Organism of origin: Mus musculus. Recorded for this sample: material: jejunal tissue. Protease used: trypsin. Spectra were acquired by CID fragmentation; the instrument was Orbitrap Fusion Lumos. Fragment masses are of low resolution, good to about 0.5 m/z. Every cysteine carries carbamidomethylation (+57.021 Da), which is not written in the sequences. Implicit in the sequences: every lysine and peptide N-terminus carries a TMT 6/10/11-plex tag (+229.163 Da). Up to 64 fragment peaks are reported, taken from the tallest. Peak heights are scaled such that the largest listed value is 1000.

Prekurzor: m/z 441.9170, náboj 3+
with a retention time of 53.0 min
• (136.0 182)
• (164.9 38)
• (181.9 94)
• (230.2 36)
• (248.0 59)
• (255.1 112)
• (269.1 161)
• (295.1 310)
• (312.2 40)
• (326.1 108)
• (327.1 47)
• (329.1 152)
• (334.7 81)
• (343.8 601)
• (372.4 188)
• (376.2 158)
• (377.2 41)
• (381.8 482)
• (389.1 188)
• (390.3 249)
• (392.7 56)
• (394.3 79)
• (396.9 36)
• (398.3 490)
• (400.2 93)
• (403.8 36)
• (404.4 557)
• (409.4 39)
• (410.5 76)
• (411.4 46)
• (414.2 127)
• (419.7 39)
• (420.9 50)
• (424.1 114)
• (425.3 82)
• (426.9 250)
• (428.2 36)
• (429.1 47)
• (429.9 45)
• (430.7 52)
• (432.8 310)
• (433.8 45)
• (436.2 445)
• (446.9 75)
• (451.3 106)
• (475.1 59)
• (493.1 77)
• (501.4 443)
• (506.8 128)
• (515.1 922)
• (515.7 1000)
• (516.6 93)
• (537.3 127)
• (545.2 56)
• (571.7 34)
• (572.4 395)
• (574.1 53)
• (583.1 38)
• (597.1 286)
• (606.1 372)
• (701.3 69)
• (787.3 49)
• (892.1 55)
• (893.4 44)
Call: LGHNQLHYL
ID confidence: confident, 98%
Modified residues: only the fixed ones | Explained intensity: 37% | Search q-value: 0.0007 | Neutral mass: 1322.729 Da | Cleavage: one end was not made by the enzyme
What each peak is:
  295.1 y2
  545.2 y4
  787.3 y6
  394.3 y6++
  400.2 b2
  537.3 b3
  269.1 b3++
  326.1 b4++
  390.3 b5++
  446.9 b6++
  515.7 b7++
  597.1 b8++
  398.3 b8+++
  414.2 y3-H2O
  372.4 a2
  436.2 precursor-H2O+++
  136.0 imm Y